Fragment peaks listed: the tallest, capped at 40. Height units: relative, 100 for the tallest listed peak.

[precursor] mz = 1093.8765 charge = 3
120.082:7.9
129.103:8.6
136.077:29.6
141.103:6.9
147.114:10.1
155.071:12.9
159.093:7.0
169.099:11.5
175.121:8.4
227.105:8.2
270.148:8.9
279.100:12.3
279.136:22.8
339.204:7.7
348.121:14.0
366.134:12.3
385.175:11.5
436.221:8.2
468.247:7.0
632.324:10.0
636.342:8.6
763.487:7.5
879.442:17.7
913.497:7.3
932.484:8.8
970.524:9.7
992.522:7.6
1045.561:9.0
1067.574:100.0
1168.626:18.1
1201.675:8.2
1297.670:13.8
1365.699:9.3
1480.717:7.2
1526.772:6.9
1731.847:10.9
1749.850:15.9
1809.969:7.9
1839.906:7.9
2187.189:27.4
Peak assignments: 175.121 y1 +R, 632.324 y5, 913.497 y8 +PAL, 970.524 y9 +G, 1067.574 y10 +P, 1168.626 y11 +T, 1297.670 y12 +E, 1526.772 y14 +TQ, 1839.906 y17 +PSE, 270.148 b3-18, 339.204 int(PIQ), 385.175 int(ETPG), 468.247 int(PIQE)
Sequences that fit:
#1 SLSSPIQESTAPELPSETQETPGPALC[+57.0215]SPLR - 0.90
Mass error: +3.1 ppm | Cleavages seen: 9 of 30 | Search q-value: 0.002 | Termini: one end was not made by the enzyme

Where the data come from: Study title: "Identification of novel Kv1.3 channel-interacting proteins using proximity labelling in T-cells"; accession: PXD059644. The sample analysed here came from Homo sapiens. Experimental condition: strain: Jurkat clone E6-1; material: cells; medium: RPMI-1640 with 10% FBS. Proteolysis: trypsin. The instrument in this experiment was Q Exactive. Fragment peaks have been charge-reduced to 1+ wherever their charge could be determined.